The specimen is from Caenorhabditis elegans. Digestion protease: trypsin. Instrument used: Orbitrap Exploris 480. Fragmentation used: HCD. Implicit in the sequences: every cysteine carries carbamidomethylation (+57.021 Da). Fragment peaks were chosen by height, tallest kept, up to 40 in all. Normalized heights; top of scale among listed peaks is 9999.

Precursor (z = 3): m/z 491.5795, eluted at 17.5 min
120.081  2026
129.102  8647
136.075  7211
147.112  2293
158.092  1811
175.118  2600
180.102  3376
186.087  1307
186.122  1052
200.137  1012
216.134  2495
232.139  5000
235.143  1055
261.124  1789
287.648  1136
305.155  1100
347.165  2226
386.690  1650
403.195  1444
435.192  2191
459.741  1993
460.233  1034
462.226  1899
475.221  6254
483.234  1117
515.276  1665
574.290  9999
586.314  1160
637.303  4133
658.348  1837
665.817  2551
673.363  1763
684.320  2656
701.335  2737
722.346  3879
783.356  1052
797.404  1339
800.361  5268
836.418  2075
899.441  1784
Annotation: 175.118 y1 +R; 232.139 y2 +G; 347.165 y3 +D; 475.221 y4 +Q; 574.290 y5 +V; 287.648 y5^2; 673.363 y6 +V; 836.418 y7 +Y; 637.303 b6; 800.361 b7 +Y; 899.441 b8 +V; 158.092 y1-NH3; 459.741 y8-NH3^2; 186.087 internal QG; 136.075 Y immonium
Sequence: TNHQGVYVVQDGR, 99%
PTMs: none
Calculated monoisotopic mass: 1471.7168 Da
Mass error: -0.1 ppm
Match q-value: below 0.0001
Protein: Trafficking protein particle complex subunit 6B (trpp-6, Q9XU81)
Residues: 113-125